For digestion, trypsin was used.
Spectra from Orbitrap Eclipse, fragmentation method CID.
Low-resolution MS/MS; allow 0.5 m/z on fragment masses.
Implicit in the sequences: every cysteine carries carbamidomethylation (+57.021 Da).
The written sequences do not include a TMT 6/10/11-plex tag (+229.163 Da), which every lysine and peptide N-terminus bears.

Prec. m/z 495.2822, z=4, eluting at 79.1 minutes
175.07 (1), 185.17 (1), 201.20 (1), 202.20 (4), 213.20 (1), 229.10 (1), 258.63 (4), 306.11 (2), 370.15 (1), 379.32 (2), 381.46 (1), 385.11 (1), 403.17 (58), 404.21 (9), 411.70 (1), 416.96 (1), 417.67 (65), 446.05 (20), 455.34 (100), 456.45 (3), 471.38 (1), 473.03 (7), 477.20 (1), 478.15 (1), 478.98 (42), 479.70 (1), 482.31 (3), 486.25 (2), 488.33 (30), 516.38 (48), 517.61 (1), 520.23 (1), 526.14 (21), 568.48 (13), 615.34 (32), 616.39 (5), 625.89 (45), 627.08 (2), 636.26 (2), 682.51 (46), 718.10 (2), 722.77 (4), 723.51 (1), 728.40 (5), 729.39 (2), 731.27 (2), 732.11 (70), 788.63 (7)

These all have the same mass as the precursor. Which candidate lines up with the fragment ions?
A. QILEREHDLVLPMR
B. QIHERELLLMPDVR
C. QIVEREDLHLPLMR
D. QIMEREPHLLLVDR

A, sequence QILEREHDLVLPMR. Matching b and y ions: 20 for A, 7 for B, 8 for C and 10 for D.

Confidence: near certain, 99%
Labelled peaks: 202.20 [y3++] | 258.63 [y4++] | 379.32 [b7+++] | 403.17 [y3+] | 404.21 [y3+ 13C] | 417.67 [b8+++] | 455.34 [b9+++] | 488.33 [b10+++] | 516.38 [y4+] | 526.14 [b11+++] | 568.48 [b7++] | 615.34 [y5+] | 616.39 [y5+ 13C] | 625.89 [b8++] | 682.51 [b9++] | 728.40 [y6+] | 729.39 [y6+ 13C] | 732.11 [b10++] | 788.63 [b11++]